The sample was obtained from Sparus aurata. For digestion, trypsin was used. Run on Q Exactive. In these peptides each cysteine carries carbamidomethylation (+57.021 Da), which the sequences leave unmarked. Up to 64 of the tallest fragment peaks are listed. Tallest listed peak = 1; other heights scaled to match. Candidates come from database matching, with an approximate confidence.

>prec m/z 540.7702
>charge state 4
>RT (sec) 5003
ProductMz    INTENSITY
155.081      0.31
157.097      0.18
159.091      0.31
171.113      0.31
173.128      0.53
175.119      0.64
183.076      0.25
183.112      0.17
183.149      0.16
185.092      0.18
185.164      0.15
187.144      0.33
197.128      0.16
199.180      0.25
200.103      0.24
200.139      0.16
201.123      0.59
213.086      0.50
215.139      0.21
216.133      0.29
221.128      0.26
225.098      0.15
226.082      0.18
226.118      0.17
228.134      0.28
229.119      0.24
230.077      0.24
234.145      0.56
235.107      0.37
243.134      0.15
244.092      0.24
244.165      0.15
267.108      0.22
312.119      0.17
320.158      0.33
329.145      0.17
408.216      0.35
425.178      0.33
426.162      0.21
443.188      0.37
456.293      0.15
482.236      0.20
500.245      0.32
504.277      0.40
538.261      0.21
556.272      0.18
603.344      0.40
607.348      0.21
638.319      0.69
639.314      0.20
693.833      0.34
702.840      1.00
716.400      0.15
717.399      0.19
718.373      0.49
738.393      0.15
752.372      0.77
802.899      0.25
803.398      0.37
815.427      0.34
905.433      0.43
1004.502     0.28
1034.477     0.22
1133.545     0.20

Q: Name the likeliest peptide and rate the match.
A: QAENLTVEYDRLLDEHSK, probability 0.99

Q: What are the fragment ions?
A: 183.076: b2-NH3; 200.103: b2; 216.133: y2-H2O; 234.145: y2; 312.119: b3-NH3; 329.145: b3; 425.178: b4-H2O; 426.162: b4-NH3; 443.188: b4; 482.236: y4-H2O; 500.245: y4; 538.261: b5-H2O; 556.272: b5; 638.319: y10++; 639.314: b6-H2O; 693.833: y11-H2O++; 702.840: y11++; 752.372: y12++; 802.899: y13++; 803.398: y13++ isotope

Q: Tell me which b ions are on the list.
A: b2, b3, b4 and b5.

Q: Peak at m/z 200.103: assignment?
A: m/z 200.103 is b2: the first 2 residues (QA), charge 1+.

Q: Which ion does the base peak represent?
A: The m/z 702.840 peak is y11++, meaning the last 11 residues (EYDRLLDEHSK), charge 2+.

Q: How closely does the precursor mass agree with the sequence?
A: We calculate m/z 540.7696, so the error is +1.0 ppm.